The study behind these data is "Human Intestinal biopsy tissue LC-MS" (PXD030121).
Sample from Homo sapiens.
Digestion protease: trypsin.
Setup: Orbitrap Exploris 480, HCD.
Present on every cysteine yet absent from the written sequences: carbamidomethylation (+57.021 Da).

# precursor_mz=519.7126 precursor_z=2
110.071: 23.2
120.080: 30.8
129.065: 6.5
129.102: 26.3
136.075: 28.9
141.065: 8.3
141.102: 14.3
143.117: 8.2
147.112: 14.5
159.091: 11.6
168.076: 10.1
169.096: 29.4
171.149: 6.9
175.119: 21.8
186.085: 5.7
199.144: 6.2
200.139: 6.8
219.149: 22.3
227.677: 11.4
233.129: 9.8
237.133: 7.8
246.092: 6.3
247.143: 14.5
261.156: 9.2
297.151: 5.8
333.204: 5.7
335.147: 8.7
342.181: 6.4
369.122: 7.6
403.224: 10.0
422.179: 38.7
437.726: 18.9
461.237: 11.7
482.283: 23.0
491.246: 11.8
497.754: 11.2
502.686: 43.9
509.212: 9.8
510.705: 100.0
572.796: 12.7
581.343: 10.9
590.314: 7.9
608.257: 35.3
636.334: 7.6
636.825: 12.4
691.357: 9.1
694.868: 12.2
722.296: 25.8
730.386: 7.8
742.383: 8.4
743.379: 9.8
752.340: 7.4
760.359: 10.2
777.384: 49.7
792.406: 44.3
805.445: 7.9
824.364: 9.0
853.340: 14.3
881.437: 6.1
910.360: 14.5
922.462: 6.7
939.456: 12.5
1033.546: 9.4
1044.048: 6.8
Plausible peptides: {"QGMNWSCR": "99%"}
Mods: only the fixed ones; Molecular formula: C41H63N15O13S2; Calculated monoisotopic mass: 1037.4171 Da; Precursor error: -6.2 ppm; Share of listed intensity explained: 28%; Backbone bonds with an ion: 7 of 7; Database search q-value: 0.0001; Protein match: Receptor-interacting serine/threonine-protein kinase 3 (RIPK3, Q9Y572); Protein positions: 430-437; Organism: Homo sapiens
Interpreted peaks: 510.705 (prec-H2O 2+); 422.179 (y3); 608.257 (y4); 722.296 (y5); 175.119 (y1); 910.360 (y7); 853.340 (y6); 159.091 (immonium W); 168.076 (b2-H2O); 335.147 (y2); 186.085 (b2)